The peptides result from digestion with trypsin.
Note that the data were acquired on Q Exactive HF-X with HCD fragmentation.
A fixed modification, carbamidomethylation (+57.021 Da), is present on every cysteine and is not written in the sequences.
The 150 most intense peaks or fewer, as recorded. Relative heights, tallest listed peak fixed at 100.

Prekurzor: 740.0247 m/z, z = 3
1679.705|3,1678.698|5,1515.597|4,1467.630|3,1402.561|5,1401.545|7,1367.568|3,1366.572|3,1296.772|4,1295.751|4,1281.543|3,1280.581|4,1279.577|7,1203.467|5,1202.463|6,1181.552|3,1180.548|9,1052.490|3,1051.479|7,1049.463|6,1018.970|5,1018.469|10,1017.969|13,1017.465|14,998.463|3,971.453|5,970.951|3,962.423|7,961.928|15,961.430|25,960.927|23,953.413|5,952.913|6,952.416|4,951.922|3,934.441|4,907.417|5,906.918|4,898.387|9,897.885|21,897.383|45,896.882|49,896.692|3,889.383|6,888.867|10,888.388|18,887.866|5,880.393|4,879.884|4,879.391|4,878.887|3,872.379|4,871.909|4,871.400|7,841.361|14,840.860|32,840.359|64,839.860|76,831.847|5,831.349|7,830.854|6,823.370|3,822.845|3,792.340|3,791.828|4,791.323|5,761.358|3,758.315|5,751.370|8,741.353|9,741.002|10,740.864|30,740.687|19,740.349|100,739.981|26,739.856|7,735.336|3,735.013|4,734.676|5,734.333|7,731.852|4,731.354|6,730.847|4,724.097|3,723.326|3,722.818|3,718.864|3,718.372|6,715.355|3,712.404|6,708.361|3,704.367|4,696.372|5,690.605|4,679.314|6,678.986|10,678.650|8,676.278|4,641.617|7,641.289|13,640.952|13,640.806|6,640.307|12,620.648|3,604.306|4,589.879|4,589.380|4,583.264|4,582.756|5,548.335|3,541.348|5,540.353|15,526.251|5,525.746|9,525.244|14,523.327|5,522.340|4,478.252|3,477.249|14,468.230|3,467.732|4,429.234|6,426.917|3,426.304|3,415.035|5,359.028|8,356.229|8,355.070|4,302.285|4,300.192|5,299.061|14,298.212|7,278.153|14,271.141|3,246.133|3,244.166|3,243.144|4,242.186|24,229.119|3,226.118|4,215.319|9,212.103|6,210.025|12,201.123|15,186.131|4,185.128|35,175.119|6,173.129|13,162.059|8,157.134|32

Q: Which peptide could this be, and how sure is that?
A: AIIKNPNTSDDDRWDAQMK
Certainty: 99%
Runners-up: nothing close

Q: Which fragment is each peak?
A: 157.134 = a2 | 185.128 = b2 | 186.131 = b2 M+1 | 212.103 = int(NP) | 242.186 = int(IK) | 243.144 = int(KN) | 278.153 = y2 | 298.212 = b3 | 356.229 = int(IKN) | 426.304 = b4 | 467.732 = y7²⁺ | 468.230 = y7²⁺ M+1 | 477.249 = y4 | 478.252 = y4 M+1 | 522.340 = b5-H2O | 523.327 = b5-NH3 | 525.244 = y8²⁺ | 525.746 = y8²⁺ M+1 | 526.251 = y8²⁺ M+2 | 540.353 = b5 | 582.756 = y9²⁺ | 640.952 = y16³⁺ | 641.289 = y16³⁺ M+1 | 641.617 = y16³⁺ M+2 | 678.650 = y17³⁺ | 678.986 = y17³⁺ M+1 | 734.333 = prec-NH3³⁺ | 791.323 = y13²⁺ | 791.828 = y13²⁺ M+1 | 830.854 = y14-H2O²⁺ | 831.349 = y14-NH3²⁺ | 831.847 = y14-NH3²⁺ M+1 | 839.860 = y14²⁺ | 840.359 = y14²⁺ M+1 | 840.860 = y14²⁺ M+2 | 841.361 = y14²⁺ M+3 | 871.400 = b15²⁺ | 871.909 = b15²⁺ M+1 | 887.866 = y15-H2O²⁺ | 896.882 = y15²⁺ | 897.383 = y15²⁺ M+1 | 897.885 = y15²⁺ M+2 | 898.387 = y15²⁺ M+3 | 906.918 = b16²⁺ | 907.417 = b16²⁺ M+1 | 934.441 = y7 | 951.922 = y16-H2O²⁺ | 952.416 = y16-NH3²⁺ | 952.913 = y16-NH3²⁺ M+1 | 953.413 = y16-NH3²⁺ M+2 | 960.927 = y16²⁺ | 961.430 = y16²⁺ M+1 | 961.928 = y16²⁺ M+2 | 962.423 = y16²⁺ M+3 | 970.951 = b17²⁺ | 971.453 = b17²⁺ M+1 | 1017.465 = y17²⁺ | 1017.969 = y17²⁺ M+1 | 1018.469 = y17²⁺ M+2 | 1018.970 = y17²⁺ M+3 | 1049.463 = y8 | 1366.572 = y11 | 1367.568 = y11 M+1 | 1467.630 = y12 | 1678.698 = y14 | 1679.705 = y14 M+1